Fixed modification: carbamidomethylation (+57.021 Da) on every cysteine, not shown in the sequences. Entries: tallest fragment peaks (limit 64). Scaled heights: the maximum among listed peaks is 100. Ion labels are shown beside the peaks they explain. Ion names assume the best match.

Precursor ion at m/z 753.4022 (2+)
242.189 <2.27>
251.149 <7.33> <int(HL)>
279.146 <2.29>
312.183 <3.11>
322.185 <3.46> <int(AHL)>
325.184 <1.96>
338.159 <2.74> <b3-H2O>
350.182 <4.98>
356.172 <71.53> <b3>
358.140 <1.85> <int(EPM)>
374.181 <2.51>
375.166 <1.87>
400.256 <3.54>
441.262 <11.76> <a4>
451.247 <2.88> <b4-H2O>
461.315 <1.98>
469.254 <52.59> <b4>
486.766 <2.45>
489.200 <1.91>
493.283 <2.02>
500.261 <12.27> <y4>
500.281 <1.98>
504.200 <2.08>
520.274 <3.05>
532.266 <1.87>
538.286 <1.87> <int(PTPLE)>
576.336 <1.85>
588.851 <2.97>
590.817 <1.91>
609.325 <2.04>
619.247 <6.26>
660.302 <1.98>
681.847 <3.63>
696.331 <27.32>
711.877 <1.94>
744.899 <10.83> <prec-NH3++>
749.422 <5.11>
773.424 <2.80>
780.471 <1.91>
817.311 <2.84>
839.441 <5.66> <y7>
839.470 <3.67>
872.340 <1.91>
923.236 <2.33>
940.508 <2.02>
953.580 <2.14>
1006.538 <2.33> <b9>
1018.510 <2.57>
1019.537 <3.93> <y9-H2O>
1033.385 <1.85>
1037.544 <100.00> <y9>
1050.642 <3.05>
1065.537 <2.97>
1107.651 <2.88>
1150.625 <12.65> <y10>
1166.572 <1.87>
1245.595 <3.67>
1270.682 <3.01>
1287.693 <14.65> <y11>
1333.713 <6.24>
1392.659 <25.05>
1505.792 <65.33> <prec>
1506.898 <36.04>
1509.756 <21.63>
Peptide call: FAHLPTPLEPMPR
Conf.: 99%
Mods: none
Precursor error: +2.5 ppm
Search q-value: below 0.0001
Protein's organism: Caulobacter vibrioides
Observed mass: 1504.790 Da

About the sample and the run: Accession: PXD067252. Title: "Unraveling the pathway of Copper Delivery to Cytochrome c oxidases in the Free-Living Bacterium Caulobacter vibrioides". The sample comes from Caulobacter vibrioides NA1000. The sample: strain: NA1000; material: whole cells. The peptides result from digestion with trypsin. These spectra were measured on timsTOF Pro.